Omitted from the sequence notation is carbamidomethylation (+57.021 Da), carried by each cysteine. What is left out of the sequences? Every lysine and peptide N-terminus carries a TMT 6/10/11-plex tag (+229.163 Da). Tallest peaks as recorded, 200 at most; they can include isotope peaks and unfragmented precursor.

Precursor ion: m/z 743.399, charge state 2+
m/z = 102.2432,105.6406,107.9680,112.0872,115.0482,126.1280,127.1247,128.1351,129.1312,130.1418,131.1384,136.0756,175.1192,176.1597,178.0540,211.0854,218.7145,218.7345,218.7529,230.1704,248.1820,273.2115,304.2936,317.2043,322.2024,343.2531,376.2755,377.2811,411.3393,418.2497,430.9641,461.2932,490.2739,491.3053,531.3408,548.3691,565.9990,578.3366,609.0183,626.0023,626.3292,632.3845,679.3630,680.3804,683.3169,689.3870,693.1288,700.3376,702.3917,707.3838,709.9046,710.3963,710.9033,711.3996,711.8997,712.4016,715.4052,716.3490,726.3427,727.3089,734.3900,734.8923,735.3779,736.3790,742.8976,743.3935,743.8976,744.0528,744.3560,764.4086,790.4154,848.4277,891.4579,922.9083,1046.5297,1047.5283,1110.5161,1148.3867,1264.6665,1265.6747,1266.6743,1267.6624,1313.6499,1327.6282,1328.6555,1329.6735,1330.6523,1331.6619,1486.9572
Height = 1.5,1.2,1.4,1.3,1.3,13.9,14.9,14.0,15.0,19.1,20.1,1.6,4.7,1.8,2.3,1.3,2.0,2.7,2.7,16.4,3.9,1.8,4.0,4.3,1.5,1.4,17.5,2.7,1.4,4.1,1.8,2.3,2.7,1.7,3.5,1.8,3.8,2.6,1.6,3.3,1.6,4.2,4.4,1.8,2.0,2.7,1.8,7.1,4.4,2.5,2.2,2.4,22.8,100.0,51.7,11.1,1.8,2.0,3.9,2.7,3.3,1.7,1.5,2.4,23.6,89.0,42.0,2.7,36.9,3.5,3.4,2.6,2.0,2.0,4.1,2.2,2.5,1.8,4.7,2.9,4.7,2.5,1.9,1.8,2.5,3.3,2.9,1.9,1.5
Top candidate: STLTM(ox)ESDK
Match probability: 0.90
Modified residues: oxidation on M5; Elemental formula: C56[13C]8H110N12[15N]2O23S; Monoisotopic mass: 1484.7798 Da; Bonds covered: 8 of 8; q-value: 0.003; From protein: Clathrin heavy chain 1 (Cltc, P11442); Residues: 28-36; Specificity: one end was not made by the enzyme
Labelled peaks: 126.1280 -> reporter, 127.1247 -> reporter, 128.1351 -> reporter, 129.1312 -> reporter, 130.1418 -> reporter, 131.1384 -> reporter, 230.1704 -> whole tag, 317.2043 -> b1, 376.2755 -> y1, 377.2811 -> y1+i, 418.2497 -> b2, 491.3053 -> y2, 531.3408 -> b3, 578.3366 -> y3, 632.3845 -> b4, 707.3838 -> y4, 711.3996 -> parent-CH4SO(2+), 711.8997 -> parent-CH4SO(2+)+i, 712.4016 -> parent-CH4SO(2+)+2i, 734.3900 -> parent-H2O(2+), 734.8923 -> parent-H2O(2+)+i, 790.4154 -> y5-CH4SO, 1046.5297 -> b8-CH4SO, 1047.5283 -> b8-CH4SO+i, 1110.5161 -> b8

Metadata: Organism(s): Rattus norvegicus. The digestion used trypsin. Peptides were fragmented with HCD and the spectra were recorded on Q Exactive HF.